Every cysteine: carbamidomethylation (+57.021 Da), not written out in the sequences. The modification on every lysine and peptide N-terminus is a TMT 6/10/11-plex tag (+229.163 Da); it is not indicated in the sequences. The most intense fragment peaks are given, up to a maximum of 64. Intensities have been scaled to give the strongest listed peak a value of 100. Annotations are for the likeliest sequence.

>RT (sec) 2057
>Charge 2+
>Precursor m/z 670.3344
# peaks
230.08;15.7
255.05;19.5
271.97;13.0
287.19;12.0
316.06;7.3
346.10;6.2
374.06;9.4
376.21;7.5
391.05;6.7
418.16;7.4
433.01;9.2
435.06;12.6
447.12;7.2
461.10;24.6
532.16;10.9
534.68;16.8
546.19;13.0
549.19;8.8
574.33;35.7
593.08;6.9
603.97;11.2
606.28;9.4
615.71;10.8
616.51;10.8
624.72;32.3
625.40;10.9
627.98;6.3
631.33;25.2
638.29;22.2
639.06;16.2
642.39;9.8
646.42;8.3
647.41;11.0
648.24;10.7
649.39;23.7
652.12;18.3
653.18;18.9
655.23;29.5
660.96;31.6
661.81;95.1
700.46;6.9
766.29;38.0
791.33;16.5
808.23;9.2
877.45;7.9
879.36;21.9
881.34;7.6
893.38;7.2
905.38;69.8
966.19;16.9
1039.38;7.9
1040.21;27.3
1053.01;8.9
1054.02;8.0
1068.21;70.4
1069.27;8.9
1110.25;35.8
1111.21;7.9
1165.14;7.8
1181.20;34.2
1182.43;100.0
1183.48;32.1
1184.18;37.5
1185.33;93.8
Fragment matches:
ion	m/z
y3 +YPR	435.06
y4 +N	549.19
y6 +GC	766.29
y7 +L	879.36
b1 +G	287.19
b2 +S	374.06
b3 +S	461.10
b4 +L	574.33
b5 +G	631.33
b6 +C	791.33
b7 +N	905.38
y2-17	255.05
y3-17	418.16
y4-17	532.16
a2	346.10
a7	877.45
p-18(2+)	660.96
Proposed peptides:
1) GSSLGCNYPR, 99%
Modified residues: only the fixed ones
Chemical formula: C53[13C]4H91N16[15N]O18S
Precursor error: -0.8 ppm
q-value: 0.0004
Source protein: Chymotrypsin-like elastase family member 2A (Cela2a, P05208)
Position in protein: 240-249
Organism: Mus musculus
Peptide ends: one end was not made by the enzyme
Residues the ladder does not order: Y8-R10

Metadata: Sample source (organism): Mus musculus. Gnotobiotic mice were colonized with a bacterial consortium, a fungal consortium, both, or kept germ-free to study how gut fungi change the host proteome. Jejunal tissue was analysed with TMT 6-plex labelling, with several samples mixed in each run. Sample details: material: jejunal tissue. Digestion was done with trypsin. Spectra were acquired by CID fragmentation; the instrument was Orbitrap Fusion Lumos. Expect fragment mass errors of up to 0.5 m/z.